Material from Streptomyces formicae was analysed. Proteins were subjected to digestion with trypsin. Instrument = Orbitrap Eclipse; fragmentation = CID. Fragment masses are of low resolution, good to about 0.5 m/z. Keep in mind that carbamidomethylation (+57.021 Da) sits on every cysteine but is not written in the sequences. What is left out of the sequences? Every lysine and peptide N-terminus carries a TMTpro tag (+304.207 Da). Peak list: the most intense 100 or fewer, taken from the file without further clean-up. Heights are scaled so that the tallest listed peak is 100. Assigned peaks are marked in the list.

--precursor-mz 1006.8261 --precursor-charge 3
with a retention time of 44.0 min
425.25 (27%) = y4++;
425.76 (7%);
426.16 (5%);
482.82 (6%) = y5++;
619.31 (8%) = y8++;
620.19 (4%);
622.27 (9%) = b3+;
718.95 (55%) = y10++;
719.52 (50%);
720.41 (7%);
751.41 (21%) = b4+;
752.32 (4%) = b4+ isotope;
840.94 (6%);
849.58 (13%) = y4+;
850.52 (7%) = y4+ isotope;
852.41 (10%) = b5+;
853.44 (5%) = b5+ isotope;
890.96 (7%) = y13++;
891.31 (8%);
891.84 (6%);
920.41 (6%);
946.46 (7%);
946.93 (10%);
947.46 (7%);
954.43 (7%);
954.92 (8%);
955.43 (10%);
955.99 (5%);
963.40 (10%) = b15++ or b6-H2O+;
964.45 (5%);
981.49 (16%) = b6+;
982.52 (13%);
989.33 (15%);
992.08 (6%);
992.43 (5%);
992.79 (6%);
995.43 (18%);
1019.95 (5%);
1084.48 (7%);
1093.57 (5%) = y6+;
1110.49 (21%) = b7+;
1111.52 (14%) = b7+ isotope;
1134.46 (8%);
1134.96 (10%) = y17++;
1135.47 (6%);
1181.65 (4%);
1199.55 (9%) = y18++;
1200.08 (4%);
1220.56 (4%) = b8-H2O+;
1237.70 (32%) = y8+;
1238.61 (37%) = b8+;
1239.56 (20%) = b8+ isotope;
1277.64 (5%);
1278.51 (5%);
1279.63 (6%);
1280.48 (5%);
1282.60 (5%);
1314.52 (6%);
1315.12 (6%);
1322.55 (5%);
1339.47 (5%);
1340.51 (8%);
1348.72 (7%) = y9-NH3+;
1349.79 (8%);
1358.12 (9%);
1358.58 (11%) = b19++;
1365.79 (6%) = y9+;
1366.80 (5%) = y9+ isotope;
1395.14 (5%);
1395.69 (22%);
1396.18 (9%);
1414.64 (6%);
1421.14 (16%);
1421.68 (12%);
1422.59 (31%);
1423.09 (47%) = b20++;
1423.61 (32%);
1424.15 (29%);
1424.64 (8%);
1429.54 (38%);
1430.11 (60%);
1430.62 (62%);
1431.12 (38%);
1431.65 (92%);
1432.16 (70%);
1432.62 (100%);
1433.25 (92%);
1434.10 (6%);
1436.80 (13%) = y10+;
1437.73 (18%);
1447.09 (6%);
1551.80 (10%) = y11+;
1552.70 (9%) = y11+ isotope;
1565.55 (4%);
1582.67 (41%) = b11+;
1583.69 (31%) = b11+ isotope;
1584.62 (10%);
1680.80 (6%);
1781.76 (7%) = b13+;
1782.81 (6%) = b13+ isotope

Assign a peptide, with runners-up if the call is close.
STEETEEQTQDAQGSEDLKER 0.99

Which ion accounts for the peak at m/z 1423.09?
The ion b20++ accounts for m/z 1423.09: the first 20 residues (STEETEEQTQDAQGSEDLKE), charge 2+.

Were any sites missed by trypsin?
1, located after K19.

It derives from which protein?
Prokaryotic ubiquitin-like protein Pup (pup, A0A291Q4N8), residues 16 to 36.